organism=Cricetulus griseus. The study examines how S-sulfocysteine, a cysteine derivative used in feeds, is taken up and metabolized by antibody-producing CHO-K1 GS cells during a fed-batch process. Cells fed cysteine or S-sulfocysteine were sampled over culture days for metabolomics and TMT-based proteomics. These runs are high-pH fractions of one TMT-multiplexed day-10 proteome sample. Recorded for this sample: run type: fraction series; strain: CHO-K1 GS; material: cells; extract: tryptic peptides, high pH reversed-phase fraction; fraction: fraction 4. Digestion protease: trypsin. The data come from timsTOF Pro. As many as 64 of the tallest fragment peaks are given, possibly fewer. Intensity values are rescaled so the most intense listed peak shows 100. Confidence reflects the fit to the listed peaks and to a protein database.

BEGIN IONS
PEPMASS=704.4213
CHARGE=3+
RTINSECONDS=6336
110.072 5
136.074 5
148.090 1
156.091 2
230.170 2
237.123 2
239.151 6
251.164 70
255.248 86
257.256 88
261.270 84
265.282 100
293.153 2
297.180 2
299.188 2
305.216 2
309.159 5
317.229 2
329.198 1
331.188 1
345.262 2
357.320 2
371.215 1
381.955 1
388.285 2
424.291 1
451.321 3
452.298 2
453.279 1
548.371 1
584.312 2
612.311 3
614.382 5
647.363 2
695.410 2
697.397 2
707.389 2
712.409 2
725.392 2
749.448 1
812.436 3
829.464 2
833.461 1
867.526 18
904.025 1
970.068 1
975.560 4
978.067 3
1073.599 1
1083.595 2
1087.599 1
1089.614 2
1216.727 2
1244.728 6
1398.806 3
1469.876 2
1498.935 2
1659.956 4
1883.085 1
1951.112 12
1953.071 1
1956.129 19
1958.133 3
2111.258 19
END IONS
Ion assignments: y1 +K(tmtpro) (451.321), y2 +Y (614.382), y5 +PGV (867.526), y9 (1659.956), b2 +(tmtpro)-FC(cam) (612.311), b3 +L (725.392), b4 +S (812.436), b5 +K(tmtpro) (1244.728), b7 +PG (1398.806), b8^2 +V (749.448), b3-H2O (707.389), a1 (424.291), a2 (584.312), a3 (697.397), parent (2111.258), Y immonium (136.074), intact tag (305.216)
Candidate: (tmtpro)-FC(cam)LSK(tmtpro)PGVYK(tmtpro)
Est. probability: 90%
Modifications: a TMTpro tag on the N-terminus, carbamidomethylation on C2, a TMTpro tag on K5 and a TMTpro tag on K10 | Monoisotopic mass: 2110.2431 Da | Share of listed intensity explained: 13% | Cleavages seen: 8 of 9